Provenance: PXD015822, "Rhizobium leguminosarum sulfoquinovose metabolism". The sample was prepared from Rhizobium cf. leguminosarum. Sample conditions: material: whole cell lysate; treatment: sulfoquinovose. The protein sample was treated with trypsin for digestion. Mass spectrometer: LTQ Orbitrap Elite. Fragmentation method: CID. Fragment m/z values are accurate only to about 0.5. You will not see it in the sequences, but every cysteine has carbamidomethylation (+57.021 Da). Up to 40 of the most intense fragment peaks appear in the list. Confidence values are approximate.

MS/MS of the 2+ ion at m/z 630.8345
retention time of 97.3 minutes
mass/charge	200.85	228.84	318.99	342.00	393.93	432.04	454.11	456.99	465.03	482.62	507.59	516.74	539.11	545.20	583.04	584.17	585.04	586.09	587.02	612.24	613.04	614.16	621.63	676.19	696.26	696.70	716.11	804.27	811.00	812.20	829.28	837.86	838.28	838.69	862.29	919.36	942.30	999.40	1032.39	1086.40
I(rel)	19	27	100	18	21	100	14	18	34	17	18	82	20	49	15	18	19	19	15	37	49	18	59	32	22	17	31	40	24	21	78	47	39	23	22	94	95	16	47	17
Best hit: DIIDQMILGSR
Certainty: 99%
Modifications: none; Elemental formula: C53H93N15O18S; Explained intensity: 66%; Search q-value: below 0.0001; Measured neutral mass: 1259.654 Da; Stretches of unproven order: D1-I2
Marked peaks: 318.99 y3 | 432.04 y4 | 545.20 y5 | 676.19 y6 | 804.27 y7 | 919.36 y8 | 1032.39 y9 | 516.74 y9²⁺ | 228.84 b2 | 342.00 b3 | 456.99 b4 | 585.04 b5 | 716.11 b6 | 829.28 b7 | 942.30 b8 | 999.40 b9 | 1086.40 b10 | 507.59 y9-H2O²⁺ | 200.85 a2 | 621.63 parent-H2O²⁺